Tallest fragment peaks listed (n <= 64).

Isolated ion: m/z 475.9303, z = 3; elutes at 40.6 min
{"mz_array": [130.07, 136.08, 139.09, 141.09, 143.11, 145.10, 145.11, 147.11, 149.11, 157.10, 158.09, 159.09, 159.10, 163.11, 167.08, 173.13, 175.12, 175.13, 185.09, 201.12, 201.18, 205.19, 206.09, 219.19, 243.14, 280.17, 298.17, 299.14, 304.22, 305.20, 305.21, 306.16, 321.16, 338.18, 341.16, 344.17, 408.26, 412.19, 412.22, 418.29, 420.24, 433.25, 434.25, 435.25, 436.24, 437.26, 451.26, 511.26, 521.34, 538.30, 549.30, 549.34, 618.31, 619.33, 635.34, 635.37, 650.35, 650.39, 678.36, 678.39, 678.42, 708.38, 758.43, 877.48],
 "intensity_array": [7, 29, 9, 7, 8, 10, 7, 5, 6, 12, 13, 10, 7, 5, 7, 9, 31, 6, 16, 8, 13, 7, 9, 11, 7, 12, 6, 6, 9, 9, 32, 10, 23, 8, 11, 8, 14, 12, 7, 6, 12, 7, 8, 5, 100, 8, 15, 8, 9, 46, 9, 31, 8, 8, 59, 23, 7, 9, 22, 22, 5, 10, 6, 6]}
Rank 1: [+304.2054]-MLELPSIYR
Confidence: 0.99
Formula: C58[13C]7H108N15[15N]O17S | Calculated mass: 1424.8004 Da | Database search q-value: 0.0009 | Precursor neutral mass: 1424.769 Da | Order taken from the database: none
Fragment matches:
436.24,b(1)
635.34,y(5)
538.30,y(4)
305.21,intact tag
175.12,y(1)
549.34,b(2)
136.08,immonium Y
321.16,y(2)-NH3
678.39,b(3)
451.26,y(3)
408.26,a(1)
158.09,y(1)-NH3
521.34,a(2)
650.39,a(3)
173.13,int. SI-CO
338.18,y(2)
201.12,int. SI
877.48,y(7)

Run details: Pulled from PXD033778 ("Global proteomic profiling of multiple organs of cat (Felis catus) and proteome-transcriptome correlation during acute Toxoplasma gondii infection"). Sample: Felis catus. Sample conditions: time: 7 days post-infection. Peptides were produced with trypsin as the protease. MS used: TripleTOF 5600.